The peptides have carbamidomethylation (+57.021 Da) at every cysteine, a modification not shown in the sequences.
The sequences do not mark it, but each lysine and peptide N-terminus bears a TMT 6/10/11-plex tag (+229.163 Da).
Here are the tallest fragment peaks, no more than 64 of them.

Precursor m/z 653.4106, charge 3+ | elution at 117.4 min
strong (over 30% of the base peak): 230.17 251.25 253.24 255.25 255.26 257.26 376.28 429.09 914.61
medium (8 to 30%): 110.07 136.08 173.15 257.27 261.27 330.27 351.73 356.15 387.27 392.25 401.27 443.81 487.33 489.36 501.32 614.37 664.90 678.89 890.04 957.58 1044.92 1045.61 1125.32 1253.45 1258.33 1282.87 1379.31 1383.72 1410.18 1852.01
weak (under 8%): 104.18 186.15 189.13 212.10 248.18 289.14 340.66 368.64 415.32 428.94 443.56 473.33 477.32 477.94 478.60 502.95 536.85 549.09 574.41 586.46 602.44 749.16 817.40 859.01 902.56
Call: DKVLSPEELIK (high, 99%)
Monoisotopic mass: 1957.2068 Da | Backbone bonds with an ion: 8 of 10 | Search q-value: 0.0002 | Source protein: Arginine--tRNA ligase, cytoplasmic (A0A3Q2DE16) | Species: Cyprinodon variegatus | Neutral mass: 1957.210 Da | Order taken from the database: D1-K2, P6-E7
Peaks accounted for: 230.17 [tag ion]; 351.73 [b2^2]; 376.28 [y1]; 401.27 [b3^2]; 489.36 [y2]; 501.32 [b5^2]; 602.44 [y3]; 614.37 [b7^2]; 678.89 [b8^2]; 914.61 [b4]; 957.58 [y6]

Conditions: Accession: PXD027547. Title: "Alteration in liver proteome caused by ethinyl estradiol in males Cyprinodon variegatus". This one is from Cyprinodon variegatus. The protease used was trypsin. The instrument used was LTQ Orbitrap Elite.